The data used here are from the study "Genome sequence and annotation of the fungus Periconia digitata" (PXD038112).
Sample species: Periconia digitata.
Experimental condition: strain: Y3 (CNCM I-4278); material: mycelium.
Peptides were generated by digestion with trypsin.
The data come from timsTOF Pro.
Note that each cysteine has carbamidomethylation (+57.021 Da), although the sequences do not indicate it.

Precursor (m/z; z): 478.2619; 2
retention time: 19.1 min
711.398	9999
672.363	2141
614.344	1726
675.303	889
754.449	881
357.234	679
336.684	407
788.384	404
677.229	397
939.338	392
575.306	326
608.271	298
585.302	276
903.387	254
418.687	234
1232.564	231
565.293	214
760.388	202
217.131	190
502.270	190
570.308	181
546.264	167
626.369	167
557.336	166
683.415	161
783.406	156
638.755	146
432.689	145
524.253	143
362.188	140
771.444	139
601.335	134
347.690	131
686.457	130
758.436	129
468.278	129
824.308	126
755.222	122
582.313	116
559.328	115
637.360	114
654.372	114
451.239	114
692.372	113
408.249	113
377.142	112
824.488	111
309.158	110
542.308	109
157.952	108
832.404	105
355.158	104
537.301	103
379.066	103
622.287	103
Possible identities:
1) MLPGAEPLK	95%
Modifications: none | Mass error: -12.1 ppm | Matched intensity: 49% | Backbone bonds with an ion: 4 of 8 | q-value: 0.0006 | Source protein: Fatty acid synthase subunit beta (PDIGIT_LOCUS13349, A0A9W4UNV6) | Protein positions: 1378-1386 | Taxon: Periconia digitata
Fragment annotation: 711.398 [y7], 614.344 [y6], 557.336 [y5], 347.690 [y7-17^2], 468.278 [y4-18], 824.488 [y8]